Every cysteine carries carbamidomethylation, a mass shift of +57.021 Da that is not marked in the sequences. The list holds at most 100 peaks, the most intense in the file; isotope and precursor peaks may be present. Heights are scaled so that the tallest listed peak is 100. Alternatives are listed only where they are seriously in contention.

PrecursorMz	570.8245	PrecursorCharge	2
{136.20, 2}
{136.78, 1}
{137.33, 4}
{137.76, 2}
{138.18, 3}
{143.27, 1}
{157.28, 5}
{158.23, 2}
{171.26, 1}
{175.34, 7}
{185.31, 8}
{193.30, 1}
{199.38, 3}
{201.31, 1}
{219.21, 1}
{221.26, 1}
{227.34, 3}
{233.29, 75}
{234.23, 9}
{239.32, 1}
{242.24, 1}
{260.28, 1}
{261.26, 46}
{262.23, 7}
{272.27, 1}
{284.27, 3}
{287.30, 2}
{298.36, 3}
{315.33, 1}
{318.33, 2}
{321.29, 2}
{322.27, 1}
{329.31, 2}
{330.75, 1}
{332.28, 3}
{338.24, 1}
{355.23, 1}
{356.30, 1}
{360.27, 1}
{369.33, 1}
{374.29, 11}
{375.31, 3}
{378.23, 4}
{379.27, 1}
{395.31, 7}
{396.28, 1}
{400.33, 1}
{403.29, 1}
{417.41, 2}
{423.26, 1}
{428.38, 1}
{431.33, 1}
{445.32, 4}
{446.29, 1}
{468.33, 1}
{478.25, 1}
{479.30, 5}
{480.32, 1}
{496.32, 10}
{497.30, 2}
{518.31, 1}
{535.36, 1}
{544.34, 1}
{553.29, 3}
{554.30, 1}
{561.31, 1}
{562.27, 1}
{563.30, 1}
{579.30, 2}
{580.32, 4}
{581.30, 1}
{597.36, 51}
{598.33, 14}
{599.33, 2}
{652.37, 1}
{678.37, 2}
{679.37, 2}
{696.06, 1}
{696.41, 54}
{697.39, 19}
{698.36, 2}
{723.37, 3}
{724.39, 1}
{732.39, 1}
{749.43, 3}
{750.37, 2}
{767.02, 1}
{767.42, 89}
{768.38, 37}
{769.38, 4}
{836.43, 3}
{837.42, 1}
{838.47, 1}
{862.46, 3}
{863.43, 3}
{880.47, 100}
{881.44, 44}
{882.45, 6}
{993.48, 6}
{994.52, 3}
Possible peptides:
* FLLAVTTGYR | 99%
PTMs: none | Molecular formula: C54H85N13O14 | Theoretical neutral mass: 1139.6339 Da | Measured neutral mass: 1139.634 Da
Interpreted peaks:
m/z 880.47: y8
m/z 767.42: y7
m/z 233.29: a2
m/z 696.41: y6
m/z 597.36: y5
m/z 261.26: b2
m/z 881.44: y8 M+1
m/z 768.38: y7 M+1
m/z 697.39: y6 M+1
m/z 598.33: y5 M+1
m/z 374.29: b3
m/z 496.32: y4
m/z 395.31: y3
m/z 479.30: y4-NH3
m/z 580.32: y5-NH3
m/z 378.23: y3-NH3
m/z 445.32: b4
m/z 863.43: y8-NH3
m/z 862.46: y8-H2O
m/z 375.31: b3 M+1
m/z 749.43: y7-H2O
m/z 321.29: y2-NH3
m/z 679.37: y6-NH3
m/z 678.37: y6-H2O
m/z 417.41: a4
m/z 581.30: y5-NH3 M+1
m/z 396.28: y3 M+1
m/z 446.29: b4 M+1
m/z 480.32: y4-NH3 M+1
m/z 379.27: y3-NH3 M+1

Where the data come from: Species sampled: Trichodesmium erythraeum IMS101. The sample: strain: IMS101. Protein cleavage by trypsin. The spectra were recorded on Orbitrap Fusion. Fragment masses are of low resolution, good to about 0.5 m/z.